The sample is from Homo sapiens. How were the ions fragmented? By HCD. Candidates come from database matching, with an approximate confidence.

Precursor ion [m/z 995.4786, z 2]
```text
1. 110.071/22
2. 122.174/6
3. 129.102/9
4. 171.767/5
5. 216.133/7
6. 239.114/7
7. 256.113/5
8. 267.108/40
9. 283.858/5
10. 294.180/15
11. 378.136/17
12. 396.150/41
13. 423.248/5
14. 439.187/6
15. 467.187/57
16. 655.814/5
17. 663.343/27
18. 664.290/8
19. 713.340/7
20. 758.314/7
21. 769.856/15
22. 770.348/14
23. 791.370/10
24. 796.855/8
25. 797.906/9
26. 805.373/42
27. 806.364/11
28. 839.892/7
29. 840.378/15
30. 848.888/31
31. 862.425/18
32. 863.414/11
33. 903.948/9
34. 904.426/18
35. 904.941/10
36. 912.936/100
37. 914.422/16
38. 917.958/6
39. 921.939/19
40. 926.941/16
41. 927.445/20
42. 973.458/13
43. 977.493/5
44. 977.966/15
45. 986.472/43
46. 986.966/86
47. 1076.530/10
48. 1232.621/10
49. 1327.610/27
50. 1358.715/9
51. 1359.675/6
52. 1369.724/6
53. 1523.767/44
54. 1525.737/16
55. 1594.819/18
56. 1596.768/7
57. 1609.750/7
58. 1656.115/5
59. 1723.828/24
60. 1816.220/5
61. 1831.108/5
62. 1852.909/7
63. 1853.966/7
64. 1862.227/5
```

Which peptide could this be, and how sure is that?
HEEAPGHRPTTNPNASKF 99%

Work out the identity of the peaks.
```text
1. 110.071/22 immonium H
2. 122.174/6 ?
3. 129.102/9 ?
4. 171.767/5 ?
5. 216.133/7 int SK
6. 239.114/7 a2
7. 256.113/5 ?
8. 267.108/40 b2
9. 283.858/5 ?
10. 294.180/15 y2
11. 378.136/17 b3-18
12. 396.150/41 b3
13. 423.248/5 ?
14. 439.187/6 ?
15. 467.187/57 b4
16. 655.814/5 ?
17. 663.343/27 y6
18. 664.290/8 ?
19. 713.340/7 ?
20. 758.314/7 b7
21. 769.856/15 b14^2+
22. 770.348/14 ?
23. 791.370/10 ?
24. 796.855/8 b15-17^2+
25. 797.906/9 y15^2+
26. 805.373/42 b15^2+
27. 806.364/11 ?
28. 839.892/7 b16-18^2+
29. 840.378/15 b16-17^2+
30. 848.888/31 b16^2+
31. 862.425/18 y16^2+
32. 863.414/11 ?
33. 903.948/9 ?
34. 904.426/18 b17-17^2+
35. 904.941/10 ?
36. 912.936/100 b17^2+
37. 914.422/16 b8
38. 917.958/6 ?
39. 921.939/19 ?
40. 926.941/16 y17^2+
41. 927.445/20 y17^2+ iso1
42. 973.458/13 ?
43. 977.493/5 ?
44. 977.966/15 ?
45. 986.472/43 precursor-18^2+
46. 986.966/86 precursor-17^2+
47. 1076.530/10 y10
48. 1232.621/10 y11
49. 1327.610/27 b12
50. 1358.715/9 ?
51. 1359.675/6 ?
52. 1369.724/6 ?
53. 1523.767/44 y14
54. 1525.737/16 ?
55. 1594.819/18 ?
56. 1596.768/7 ?
57. 1609.750/7 b15
58. 1656.115/5 ?
59. 1723.828/24 y16
60. 1816.220/5 ?
61. 1831.108/5 ?
62. 1852.909/7 ?
63. 1853.966/7 ?
64. 1862.227/5 ?
```

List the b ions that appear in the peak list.
b2, b3, b4, b7, b8, b12, b14, b15, b16 and b17.

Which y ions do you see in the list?
y2, y6, y10, y11, y14, y15, y16 and y17.

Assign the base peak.
m/z 912.936: b17^2+, the first 17 residues (HEEAPGHRPTTNPNASK), charge 2+.

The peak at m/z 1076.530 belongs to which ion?
Peak at m/z 1076.530, assigned y10: the last 10 residues (PTTNPNASKF), charge 1+.